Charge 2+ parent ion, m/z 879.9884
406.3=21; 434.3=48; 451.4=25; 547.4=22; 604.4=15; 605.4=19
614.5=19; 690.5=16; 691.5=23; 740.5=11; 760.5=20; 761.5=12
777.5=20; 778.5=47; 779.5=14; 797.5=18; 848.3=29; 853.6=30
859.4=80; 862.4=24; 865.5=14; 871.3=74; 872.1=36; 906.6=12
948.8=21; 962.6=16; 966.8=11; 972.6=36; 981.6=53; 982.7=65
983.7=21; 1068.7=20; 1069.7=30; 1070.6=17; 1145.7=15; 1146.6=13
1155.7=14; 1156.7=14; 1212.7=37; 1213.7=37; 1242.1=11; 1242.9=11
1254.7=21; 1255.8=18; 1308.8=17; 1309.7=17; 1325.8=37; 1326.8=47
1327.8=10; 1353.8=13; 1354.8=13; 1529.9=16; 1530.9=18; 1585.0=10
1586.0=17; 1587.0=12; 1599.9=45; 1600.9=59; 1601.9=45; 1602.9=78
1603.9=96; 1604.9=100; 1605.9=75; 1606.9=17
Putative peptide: [+304.2071]-ELGSSPSGPLNIQR 0.99
Modifications: a TMTpro tag on the N-terminus
Calculated mass: 1757.9597 Da
Precursor error: +1.5 ppm
Explained intensity: 32%
Bond coverage: 8 of 13
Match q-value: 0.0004
Observed mass: 1757.962 Da
Order not shown by the fragments: P6-S7, P9-Q13
Peak labels: prec-H2O++ = 871.3, y9+ = 981.6, b1+ = 434.3, b5+ = 778.5, b11-NH3+ = 1326.8, y13+ = 1325.8, y12+ = 1212.7, b4+ = 691.5, b2+ = 547.4, a1+ = 406.3, b5-H2O+ = 760.5, y10+ = 1068.7, y7+ = 797.5, y13-NH3+ = 1308.8, y13-NH3+ isotope = 1309.7, b7+ = 962.6, b3+ = 604.4, b5+ isotope = 779.5, y11+ = 1155.7, b5-H2O+ isotope = 761.5, y6+ = 740.5, b13+ = 1585.0, b11-NH3+ isotope = 1327.8

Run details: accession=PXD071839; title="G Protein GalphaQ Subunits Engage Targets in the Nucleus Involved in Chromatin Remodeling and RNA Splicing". The specimen is from Homo sapiens. Recorded for this sample: strain: HEK293A; material: cells; extract: streptavidin pulldown of biotinylated proteins; multiplexed conditions: Galphaq(Q209L)-TurboID, Galphaq(wild type)-TurboID, TurboID-CaaX control. Proteolytic enzyme: trypsin. Fragment spectra were generated by CID and measured on Orbitrap Fusion. Fragment masses are of low resolution, good to about 0.5 m/z.